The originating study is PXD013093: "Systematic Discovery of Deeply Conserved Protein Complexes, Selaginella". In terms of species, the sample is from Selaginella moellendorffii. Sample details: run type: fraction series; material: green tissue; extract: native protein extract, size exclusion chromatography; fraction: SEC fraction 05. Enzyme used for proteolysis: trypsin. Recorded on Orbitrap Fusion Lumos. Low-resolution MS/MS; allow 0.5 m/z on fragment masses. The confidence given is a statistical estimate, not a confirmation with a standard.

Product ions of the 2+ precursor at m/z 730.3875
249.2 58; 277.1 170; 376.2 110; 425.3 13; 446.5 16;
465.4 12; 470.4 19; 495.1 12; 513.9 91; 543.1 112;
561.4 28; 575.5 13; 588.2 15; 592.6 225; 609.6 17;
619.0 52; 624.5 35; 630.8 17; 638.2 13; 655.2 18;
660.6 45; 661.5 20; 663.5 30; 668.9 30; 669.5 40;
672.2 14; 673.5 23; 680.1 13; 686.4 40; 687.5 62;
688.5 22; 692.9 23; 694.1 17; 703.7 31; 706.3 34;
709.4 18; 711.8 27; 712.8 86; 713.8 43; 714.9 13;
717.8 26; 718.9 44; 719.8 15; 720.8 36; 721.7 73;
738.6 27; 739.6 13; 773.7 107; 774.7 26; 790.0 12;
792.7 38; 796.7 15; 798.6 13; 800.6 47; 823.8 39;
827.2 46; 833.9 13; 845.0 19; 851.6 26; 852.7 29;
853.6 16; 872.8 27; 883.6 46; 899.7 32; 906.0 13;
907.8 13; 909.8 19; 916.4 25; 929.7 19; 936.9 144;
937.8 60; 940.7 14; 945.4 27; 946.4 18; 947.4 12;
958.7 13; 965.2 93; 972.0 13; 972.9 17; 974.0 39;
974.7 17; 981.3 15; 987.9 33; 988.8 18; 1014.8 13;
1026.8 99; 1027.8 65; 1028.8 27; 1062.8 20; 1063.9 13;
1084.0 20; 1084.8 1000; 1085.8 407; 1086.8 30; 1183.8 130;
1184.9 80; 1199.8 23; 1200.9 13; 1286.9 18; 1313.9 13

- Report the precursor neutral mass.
  The m/z less the proton mass (1.00728), all multiplied by 2, is 1458.760 Da.

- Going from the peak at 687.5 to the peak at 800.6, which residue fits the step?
  The difference is 113.1, which corresponds to leucine or isoleucine (L/I), residue mass 113.1.

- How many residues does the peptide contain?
  The peptide is 13 residues long.

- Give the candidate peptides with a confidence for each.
  FEVPDVLVDGLEK [99%]

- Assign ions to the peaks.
  a2 at 249.2, b2 at 277.1, b3 at 376.2, y10++ at 543.1, y5 at 561.4, y11++ at 592.6, y6 at 660.6, y6 iso1 at 661.5, b6-H2O at 669.5, b6 at 687.5, b6 iso1 at 688.5, precursor-H2O++ at 721.7, y7 at 773.7, y7 iso1 at 774.7, b7 at 800.6, y8 at 872.8, b8 at 899.7, y9 at 987.9, y9 iso1 at 988.8, y10 at 1084.8, y10 iso1 at 1085.8, y11 at 1183.8

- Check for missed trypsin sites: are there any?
  Missed sites: 0.

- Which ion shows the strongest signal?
  m/z 1084.8 is labelled y10, which refers to the last 10 residues (PDVLVDGLEK), charge 1+.

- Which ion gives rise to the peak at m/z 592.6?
  m/z 592.6 is assigned as y11++, that is, the last 11 residues (VPDVLVDGLEK), charge 2+.